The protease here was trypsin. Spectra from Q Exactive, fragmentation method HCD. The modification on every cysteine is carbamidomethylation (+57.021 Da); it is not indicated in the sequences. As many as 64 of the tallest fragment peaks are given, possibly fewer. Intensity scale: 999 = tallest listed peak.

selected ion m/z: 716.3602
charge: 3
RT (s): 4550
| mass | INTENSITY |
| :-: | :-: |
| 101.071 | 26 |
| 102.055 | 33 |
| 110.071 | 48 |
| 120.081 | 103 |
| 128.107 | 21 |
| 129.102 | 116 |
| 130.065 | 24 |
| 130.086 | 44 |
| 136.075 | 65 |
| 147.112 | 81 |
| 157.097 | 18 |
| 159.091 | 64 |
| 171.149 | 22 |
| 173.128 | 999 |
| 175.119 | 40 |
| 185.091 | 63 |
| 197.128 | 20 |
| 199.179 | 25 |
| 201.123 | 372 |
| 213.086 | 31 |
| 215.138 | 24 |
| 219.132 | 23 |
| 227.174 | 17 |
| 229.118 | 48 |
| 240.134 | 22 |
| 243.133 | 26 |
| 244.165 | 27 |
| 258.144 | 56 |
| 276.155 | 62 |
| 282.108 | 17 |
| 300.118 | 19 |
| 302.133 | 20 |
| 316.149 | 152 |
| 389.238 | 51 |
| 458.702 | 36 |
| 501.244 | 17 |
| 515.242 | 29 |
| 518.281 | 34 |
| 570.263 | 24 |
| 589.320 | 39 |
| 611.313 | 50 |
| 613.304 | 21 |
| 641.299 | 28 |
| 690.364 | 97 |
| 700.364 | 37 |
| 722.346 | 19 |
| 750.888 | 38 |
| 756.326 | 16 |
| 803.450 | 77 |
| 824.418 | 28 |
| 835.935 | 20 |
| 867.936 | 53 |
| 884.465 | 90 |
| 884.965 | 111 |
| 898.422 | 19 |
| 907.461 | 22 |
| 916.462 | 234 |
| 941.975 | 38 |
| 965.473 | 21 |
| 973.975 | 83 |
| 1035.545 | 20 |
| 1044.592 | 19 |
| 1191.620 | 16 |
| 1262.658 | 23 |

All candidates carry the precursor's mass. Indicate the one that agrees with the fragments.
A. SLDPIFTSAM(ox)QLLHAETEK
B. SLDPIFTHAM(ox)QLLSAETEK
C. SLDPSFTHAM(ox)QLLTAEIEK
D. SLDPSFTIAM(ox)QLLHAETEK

C; SLDPSFTHAM(ox)QLLTAEIEK. Ion matches (b and y): 7 for A, 7 for B, 18 for C and 10 for D.

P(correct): 99%
Interpreted peaks: 147.11 is y1, 276.16 is y2, 389.24 is y3, 518.28 is y4, 589.32 is y5, 690.36 is y6, 803.45 is y7, 1044.59 is y9, 1191.62 is y10, 1262.66 is y11, 700.36 is y12(2+), 750.89 is y13(2+), 824.42 is y14(2+), 867.94 is y15(2+), 916.46 is y16(2+), 611.31 is y16(3+), 973.98 is y17(2+), 201.12 is b2, 316.15 is b3, 129.10 is y1-H2O, 130.09 is y1-NH3, 258.14 is y2-H2O, 835.94 is y15-CH4SO(2+), 884.47 is y16-CH4SO(2+), 907.46 is y16-H2O(2+), 941.98 is y17-CH4SO(2+), 965.47 is y17-NH3(2+), 173.13 is a2, 157.10 is internal-PS-CO, 185.09 is internal-PS, 197.13 is internal-LT-H2O, 199.18 is internal-LL-CO, 213.09 is internal-DP, 215.14 is internal-LT, 227.17 is internal-LL, 229.12 is internal-LD, 243.13 is internal-EI, 282.11 is internal-DPS-H2O, 300.12 is internal-DPS, 302.13 is internal-TAE, 570.26 is internal-PSFTH, 641.30 is internal-PSFTHA, 101.07 is imm Q, 102.06 is imm E, 110.07 is imm H, 120.08 is imm F, 884.97 is y16-CH4SO(2+) isotope